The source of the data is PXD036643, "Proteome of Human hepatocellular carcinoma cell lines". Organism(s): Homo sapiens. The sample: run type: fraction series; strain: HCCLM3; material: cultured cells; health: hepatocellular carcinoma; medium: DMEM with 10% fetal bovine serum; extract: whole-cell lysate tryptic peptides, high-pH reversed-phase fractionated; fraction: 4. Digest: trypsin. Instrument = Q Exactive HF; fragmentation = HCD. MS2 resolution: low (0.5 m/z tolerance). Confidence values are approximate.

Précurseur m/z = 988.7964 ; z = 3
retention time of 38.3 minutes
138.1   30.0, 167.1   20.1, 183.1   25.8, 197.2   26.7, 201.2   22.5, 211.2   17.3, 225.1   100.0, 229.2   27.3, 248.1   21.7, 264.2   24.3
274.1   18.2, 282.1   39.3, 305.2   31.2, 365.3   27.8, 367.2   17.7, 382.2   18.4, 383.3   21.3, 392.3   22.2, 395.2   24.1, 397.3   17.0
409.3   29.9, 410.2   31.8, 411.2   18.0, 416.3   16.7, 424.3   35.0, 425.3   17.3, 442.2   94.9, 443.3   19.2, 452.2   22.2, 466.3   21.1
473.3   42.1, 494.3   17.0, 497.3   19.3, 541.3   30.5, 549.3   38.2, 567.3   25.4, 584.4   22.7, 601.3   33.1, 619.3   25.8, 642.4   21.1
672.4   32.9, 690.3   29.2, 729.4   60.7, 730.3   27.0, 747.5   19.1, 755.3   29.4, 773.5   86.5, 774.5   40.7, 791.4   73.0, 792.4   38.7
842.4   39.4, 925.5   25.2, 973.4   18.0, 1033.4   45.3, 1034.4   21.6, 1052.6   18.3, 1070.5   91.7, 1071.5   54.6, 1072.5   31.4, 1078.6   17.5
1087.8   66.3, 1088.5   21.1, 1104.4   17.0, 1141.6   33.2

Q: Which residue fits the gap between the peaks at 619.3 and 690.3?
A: The match is alanine (A): gap 71.0, residue mass 71.0.

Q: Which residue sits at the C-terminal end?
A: It is lysine (K).

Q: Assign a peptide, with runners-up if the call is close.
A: HSPSPIATPPSQSSSC[Carbamidomethyl]SDAPMLSTVHSAK
Posterior probability: 99%

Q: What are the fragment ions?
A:
* 197.2 = a2
* 225.1 = b2
* 305.2 = y3
* 365.3 = y7++
* 409.3 = b4
* 442.2 = y4
* 443.3 = y4 M+1
* 541.3 = y5
* 601.3 = b6-H2O or b12++
* 619.3 = b6
* 642.4 = y6
* 672.4 = y13++ or b7-H2O
* 690.3 = b7
* 729.4 = y7
* 730.3 = y7 M+1
* 791.4 = b8
* 792.4 = b8 M+1
* 842.4 = y8
* 973.4 = y9
* 1070.5 = y10
* 1071.5 = y10 M+1
* 1078.6 = y21-H2O++
* 1087.8 = y21++
* 1141.6 = y11

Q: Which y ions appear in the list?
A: y3, y4, y5, y6, y7, y8, y9, y10, y11 and y21.

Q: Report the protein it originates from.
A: Bcl-2-associated transcription factor 1 (BCLAF1, Q9NYF8), residues 227 to 255.

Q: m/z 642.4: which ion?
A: At m/z 642.4 the ion is y6, which denotes the last 6 residues (TVHSAK), charge 1+.

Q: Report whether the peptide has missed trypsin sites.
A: No, none.